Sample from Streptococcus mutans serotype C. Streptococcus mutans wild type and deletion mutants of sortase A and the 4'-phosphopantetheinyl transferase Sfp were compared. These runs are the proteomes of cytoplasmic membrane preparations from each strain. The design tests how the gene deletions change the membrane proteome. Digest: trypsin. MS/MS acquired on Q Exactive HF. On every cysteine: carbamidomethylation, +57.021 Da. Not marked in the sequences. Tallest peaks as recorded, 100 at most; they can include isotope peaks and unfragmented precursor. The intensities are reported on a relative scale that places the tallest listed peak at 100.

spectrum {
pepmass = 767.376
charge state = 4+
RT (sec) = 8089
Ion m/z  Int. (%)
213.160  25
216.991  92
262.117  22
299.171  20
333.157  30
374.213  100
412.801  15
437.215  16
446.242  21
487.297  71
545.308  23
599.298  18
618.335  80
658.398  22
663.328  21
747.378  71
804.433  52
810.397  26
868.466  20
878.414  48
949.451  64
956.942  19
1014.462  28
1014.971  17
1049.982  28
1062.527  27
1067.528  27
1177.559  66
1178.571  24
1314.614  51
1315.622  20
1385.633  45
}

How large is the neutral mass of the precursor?
Subtract 1.00728 from the m/z and multiply the result by 4: 3065.475 Da.

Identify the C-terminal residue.
Arginine, written R.

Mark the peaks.
374.213: y3
487.297: y4
618.335: y5
747.378: y6
878.414: y7
949.451: y8
1062.527: y9
1177.559: y10
1314.614: y11
1385.633: y12
956.942: y17^2
1014.462: y18^2
1049.982: y19^2
213.160: b2
545.308: b5
658.398: b6
804.433: b7-17
262.117: int. FN
299.171: int. NAL
437.215: int. LAHD
1014.971: y18^2 isotope
1178.571: y10 isotope
1315.622: y11 isotope

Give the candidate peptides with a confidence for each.
- VLFNALYFADGNENLAHDLAMEMIAQR (prob. 99%)

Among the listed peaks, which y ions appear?
y3, y4, y5, y6, y7, y8, y9, y10, y11, y12, y17, y18 and y19.